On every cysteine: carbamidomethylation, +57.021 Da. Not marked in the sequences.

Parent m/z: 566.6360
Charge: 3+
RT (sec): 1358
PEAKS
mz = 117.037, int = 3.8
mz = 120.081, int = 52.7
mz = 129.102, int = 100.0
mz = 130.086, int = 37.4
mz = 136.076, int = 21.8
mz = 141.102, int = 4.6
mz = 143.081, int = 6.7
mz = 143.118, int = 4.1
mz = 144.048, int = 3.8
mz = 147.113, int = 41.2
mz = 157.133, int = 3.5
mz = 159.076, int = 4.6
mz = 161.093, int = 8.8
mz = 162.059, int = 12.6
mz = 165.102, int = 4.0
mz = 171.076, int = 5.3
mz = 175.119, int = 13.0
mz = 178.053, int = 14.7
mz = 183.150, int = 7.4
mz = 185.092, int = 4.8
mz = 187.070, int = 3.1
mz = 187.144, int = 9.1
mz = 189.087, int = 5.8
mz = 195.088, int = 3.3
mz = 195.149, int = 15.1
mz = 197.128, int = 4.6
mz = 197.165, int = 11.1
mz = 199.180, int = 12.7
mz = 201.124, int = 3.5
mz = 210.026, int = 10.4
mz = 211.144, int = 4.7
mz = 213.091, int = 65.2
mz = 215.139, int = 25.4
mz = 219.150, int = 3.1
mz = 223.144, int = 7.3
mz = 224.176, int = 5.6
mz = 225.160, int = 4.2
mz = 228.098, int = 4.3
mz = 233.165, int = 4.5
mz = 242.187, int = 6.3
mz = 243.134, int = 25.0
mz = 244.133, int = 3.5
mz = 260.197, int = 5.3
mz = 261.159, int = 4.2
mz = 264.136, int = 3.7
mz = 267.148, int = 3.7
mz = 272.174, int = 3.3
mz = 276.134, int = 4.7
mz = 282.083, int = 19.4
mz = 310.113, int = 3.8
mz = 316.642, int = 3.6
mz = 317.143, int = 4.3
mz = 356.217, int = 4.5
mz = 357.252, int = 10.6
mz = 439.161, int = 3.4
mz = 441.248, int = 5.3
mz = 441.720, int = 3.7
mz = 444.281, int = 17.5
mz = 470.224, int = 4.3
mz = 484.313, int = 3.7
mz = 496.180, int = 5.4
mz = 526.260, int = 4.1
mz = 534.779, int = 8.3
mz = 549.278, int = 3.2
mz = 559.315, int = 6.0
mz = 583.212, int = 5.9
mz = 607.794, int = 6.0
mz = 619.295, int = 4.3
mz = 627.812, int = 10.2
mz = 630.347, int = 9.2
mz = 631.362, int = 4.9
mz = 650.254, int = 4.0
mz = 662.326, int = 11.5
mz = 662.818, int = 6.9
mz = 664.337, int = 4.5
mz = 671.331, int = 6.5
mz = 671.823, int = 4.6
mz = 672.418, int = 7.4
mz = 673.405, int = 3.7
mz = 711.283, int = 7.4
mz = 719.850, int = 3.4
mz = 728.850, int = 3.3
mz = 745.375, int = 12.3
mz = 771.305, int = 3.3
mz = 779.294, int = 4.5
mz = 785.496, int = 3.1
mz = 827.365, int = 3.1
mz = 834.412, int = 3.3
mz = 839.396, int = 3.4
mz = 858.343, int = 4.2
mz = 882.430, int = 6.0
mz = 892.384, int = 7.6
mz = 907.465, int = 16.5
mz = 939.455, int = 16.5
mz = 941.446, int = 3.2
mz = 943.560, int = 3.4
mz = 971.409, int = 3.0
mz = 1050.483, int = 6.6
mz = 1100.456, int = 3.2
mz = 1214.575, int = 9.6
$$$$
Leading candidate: KLEIFQGHDADSPIK
Assignment confidence: high
PTMs: none
Elemental formula: C76H120N20O24
Theoretical neutral mass: 1696.8784 Da
Backbone bonds with an ion: 12 of 14
From protein: Superoxide dismutase [Fe] (PF3D7_0623500, C6KT71)
Taxon: Plasmodium falciparum
Precursor neutral mass: 1696.886 Da
Peak labels:
120.081 → Imm-F
129.102 → y1-H2O
130.086 → y1-NH3
147.113 → y1
224.176 → b2-H2O
225.160 → b2-NH3
242.187 → b2
260.197 → y2
310.113 → GHD internal
356.217 → LEI internal
357.252 → y3
439.161 → HDAD internal
441.720 → y8++
444.281 → y4
470.224 → y9++
484.313 → b4
526.260 → b9-NH3++
534.779 → b9++
559.315 → y5
607.794 → y11++
619.295 → b11-NH3++
627.812 → b11++
630.347 → y6
662.326 → b12-H2O++
662.818 → b12-NH3++
664.337 → y12++
671.331 → b12++
719.850 → b13++
728.850 → y13++
745.375 → y7
882.430 → y8
939.455 → y9
1050.483 → y10-NH3
1214.575 → y11

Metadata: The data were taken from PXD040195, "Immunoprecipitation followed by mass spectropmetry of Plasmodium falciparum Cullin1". Organism of origin: Plasmodium falciparum 3D7. The proteins had been digested by trypsin. Acquisition: HCD on Q Exactive HF.